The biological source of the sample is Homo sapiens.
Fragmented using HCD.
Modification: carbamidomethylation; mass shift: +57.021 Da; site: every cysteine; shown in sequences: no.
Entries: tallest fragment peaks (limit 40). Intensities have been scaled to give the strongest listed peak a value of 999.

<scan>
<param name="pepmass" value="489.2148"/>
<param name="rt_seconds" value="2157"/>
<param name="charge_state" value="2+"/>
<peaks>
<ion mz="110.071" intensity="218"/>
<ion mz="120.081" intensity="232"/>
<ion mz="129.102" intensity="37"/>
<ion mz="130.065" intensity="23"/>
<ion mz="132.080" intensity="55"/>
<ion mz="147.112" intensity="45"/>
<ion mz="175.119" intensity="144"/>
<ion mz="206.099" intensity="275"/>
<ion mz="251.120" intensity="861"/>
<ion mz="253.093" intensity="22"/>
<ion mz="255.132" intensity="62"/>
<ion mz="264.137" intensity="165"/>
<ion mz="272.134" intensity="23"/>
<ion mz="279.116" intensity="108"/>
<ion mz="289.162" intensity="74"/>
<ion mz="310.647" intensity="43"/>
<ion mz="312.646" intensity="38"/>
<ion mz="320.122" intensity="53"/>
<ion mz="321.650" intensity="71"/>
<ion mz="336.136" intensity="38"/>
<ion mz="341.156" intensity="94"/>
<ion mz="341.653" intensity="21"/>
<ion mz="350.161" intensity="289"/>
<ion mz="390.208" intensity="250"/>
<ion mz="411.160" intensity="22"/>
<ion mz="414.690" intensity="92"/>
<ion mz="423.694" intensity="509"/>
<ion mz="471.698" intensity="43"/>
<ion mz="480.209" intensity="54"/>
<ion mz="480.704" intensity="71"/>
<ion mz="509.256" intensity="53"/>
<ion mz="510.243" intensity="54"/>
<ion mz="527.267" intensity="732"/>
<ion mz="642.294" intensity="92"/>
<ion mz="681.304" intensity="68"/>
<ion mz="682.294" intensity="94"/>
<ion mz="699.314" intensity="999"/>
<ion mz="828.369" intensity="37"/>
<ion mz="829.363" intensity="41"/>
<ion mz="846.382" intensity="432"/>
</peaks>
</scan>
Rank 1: MFGDHTNR
Assignment confidence: 99%
PTMs: none
Formula: C40H60N14O13S
Calculated mass: 976.4185 Da
Error: -3.5 ppm
From protein: WD and tetratricopeptide repeats protein 1 (WDTC1, Q8N5D0)
Organism: Homo sapiens
Stretches of unproven order: none
Marked peaks: 175.12 -> y1, 289.16 -> y2, 390.21 -> y3, 527.27 -> y4, 264.14 -> y4++, 642.29 -> y5, 321.65 -> y5++, 699.31 -> y6, 350.16 -> y6++, 846.38 -> y7, 423.69 -> y7++, 279.12 -> b2, 336.14 -> b3, 272.13 -> y2-NH3, 509.26 -> y4-H2O, 510.24 -> y4-NH3, 255.13 -> y4-H2O++, 312.65 -> y5-H2O++, 681.30 -> y6-H2O, 682.29 -> y6-NH3, 341.16 -> y6-H2O++, 828.37 -> y7-H2O, 829.36 -> y7-NH3, 414.69 -> y7-H2O++, 251.12 -> a2, 480.21 -> precursor-H2O++, 480.70 -> precursor-NH3++, 253.09 -> int(DH), 320.12 -> int(FGD), 411.16 -> int(GDHT), 110.07 -> imm(H), 120.08 -> imm(F)